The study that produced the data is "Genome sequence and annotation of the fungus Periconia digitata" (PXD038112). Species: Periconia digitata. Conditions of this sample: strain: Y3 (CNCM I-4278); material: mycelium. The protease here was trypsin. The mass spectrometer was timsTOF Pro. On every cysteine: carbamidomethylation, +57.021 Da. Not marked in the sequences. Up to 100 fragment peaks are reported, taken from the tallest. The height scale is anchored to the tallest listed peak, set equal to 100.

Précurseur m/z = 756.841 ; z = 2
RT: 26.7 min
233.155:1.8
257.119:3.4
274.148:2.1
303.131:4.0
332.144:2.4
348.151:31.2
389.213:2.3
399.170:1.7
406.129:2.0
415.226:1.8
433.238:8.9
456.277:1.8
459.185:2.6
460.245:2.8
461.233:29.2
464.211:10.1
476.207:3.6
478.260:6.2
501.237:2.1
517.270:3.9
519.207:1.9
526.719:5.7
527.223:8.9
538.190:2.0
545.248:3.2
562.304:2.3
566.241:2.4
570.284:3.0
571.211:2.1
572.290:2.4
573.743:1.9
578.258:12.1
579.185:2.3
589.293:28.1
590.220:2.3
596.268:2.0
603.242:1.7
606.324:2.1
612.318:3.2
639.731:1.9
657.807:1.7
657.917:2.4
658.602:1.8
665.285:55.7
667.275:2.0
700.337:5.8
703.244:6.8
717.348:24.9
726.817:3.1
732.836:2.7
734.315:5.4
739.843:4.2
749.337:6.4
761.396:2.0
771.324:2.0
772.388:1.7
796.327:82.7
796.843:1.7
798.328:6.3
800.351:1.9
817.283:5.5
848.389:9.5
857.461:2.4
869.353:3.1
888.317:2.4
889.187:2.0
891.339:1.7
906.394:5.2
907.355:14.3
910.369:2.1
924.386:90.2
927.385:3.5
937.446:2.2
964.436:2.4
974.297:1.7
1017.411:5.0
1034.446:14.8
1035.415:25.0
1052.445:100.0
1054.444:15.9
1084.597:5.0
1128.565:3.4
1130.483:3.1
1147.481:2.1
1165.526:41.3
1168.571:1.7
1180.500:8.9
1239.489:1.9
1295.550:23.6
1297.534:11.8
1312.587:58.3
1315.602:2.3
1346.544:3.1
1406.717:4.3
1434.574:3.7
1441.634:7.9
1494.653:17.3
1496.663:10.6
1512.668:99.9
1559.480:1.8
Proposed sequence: AEFIQQMSNMDAK (firm)
Modified residues: none | Calculated monoisotopic mass: 1511.6748 Da | Source protein: Na+/H+ antiporter (PDIGIT_LOCUS14453, A0A9W4USY8) | Protein's organism: Periconia digitata | Order not shown by the fragments: D11-K13
Annotated peaks: 1052.45 y9; 1512.67 p; 924.39 y8; 796.33 y7; 1312.59 y11; 665.29 y6; 1165.53 y10; 348.15 b3; 461.23 b4; 589.29 b5; 1035.42 y9-NH3; 717.35 b6; 1034.45 y9-H2O; 907.36 y8-NH3; 578.26 y5; 464.21 y4; 848.39 b7; 1180.50 b10; 433.24 a4; 1441.63 y12; 526.72 y9²⁺; 517.27 internal FIQQ; 389.21 internal FIQ